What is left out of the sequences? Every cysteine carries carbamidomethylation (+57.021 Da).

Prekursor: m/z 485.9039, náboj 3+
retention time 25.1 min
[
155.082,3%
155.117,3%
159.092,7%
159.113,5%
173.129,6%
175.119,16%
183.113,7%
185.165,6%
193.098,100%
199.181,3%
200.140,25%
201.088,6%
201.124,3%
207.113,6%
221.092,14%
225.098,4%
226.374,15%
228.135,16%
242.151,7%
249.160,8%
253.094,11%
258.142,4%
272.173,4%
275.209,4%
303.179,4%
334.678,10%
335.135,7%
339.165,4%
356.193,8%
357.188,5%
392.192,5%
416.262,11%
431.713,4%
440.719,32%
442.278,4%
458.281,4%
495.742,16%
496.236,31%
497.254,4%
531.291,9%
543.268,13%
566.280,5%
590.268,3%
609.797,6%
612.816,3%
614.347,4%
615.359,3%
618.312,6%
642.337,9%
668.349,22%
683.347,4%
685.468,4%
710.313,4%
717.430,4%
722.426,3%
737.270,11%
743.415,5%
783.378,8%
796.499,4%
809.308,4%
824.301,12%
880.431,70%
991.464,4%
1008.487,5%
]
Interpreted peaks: 175.119 y1+ +R, 303.179 y2+ +Q, 416.262 y3+ +I, 531.291 y4+ +D, 668.349 y5+ +H, 334.678 y5++, 783.378 y6+ +D, 392.192 y6++, 880.431 y7+ +P, 440.719 y7++, 1008.487 y8+ +Q, 618.312 y10++ +NL, 221.092 b2+ +GY, 335.135 b3+ +N, 431.713 y7-H2O++, 991.464 y8-NH3+, 495.742 y8-H2O++, 496.236 y8-NH3++, 609.797 y10-NH3++, 193.098 a2+, 200.140 internal NL-CO, 225.098 internal DH-CO, 228.135 internal NL, 242.151 internal LQ, 253.094 internal DH, 356.193 internal NLQ
Hits:
  GYNLQPDHDIQR (0.99)
Molecular formula: C62H94N20O21; Monoisotopic mass: 1454.6902 Da; Intensity explained: 69%; Bond coverage: 10 of 11; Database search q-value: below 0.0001; Source protein: Ral guanine nucleotide dissociation stimulator-like 2 (RGL2, O15211); Protein positions: 479-490; Species: Homo sapiens

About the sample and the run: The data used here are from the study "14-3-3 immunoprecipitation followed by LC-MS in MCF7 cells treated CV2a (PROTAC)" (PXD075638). Sample source (organism): Homo sapiens. The sample: strain: MCF7; material: cells; extract: pan-14-3-3 immunoprecipitation. The proteins had been digested by trypsin. Tandem mass spectra were obtained on Orbitrap Exploris 480 by means of HCD fragmentation.